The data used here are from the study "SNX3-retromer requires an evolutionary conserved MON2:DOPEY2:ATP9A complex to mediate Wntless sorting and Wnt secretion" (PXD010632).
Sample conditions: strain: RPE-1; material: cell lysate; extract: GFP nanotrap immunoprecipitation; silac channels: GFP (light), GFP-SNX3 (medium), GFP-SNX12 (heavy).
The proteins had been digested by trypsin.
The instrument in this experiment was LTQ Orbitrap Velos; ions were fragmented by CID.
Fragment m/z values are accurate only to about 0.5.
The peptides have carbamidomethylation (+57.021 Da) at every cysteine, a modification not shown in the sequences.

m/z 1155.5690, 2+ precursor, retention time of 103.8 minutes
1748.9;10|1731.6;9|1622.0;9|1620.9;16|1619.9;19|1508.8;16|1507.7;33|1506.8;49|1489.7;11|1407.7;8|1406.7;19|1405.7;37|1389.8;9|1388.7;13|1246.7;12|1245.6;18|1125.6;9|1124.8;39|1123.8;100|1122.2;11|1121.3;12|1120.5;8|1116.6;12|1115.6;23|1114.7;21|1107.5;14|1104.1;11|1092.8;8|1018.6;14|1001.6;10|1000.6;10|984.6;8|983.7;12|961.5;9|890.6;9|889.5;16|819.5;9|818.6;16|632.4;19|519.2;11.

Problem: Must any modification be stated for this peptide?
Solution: Yes (oxidation on M4 and a heavy SILAC label on K20).

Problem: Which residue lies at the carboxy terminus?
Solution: Lysine, K.

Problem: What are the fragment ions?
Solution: [(519.2, "y4"), (632.4, "y5 +L"), (818.6, "y7 +SV"), (889.5, "y8 +A"), (1018.6, "y9 +E"), (1245.6, "y11 +LN"), (1405.7, "y12 +C"), (1506.8, "y13 +T"), (1619.9, "y14 +L"), (1748.9, "y15 +E"), (1000.6, "y9-H2O"), (1114.7, "y10-H2O"), (1115.6, "y10-NH3"), (1388.7, "y12-NH3"), (1489.7, "y13-NH3"), (819.5, "y7 isotope"), (890.6, "y8 isotope"), (1116.6, "y10-NH3 isotope"), (1246.7, "y11 isotope"), (1389.8, "y12-NH3 isotope"), (1406.7, "y12 isotope"), (1507.7, "y13 isotope"), (1620.9, "y14 isotope")]

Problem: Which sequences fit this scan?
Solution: VEDM[Oxidation]AELTCLNEASVLHNLK[Label:13C(6)15N(2)] (prob. 0.99)

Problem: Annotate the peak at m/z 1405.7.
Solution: mz=1405.7; ion=y12; description=the last 12 residues (CLNEASVLHNLK), charge 1+

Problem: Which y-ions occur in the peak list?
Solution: y4, y5, y7, y8, y9, y11, y12, y13, y14 and y15.

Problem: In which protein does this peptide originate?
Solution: Myosin-10 (MYH10, P35580), residues 87 to 106; number of other genes with the same peptide: 1.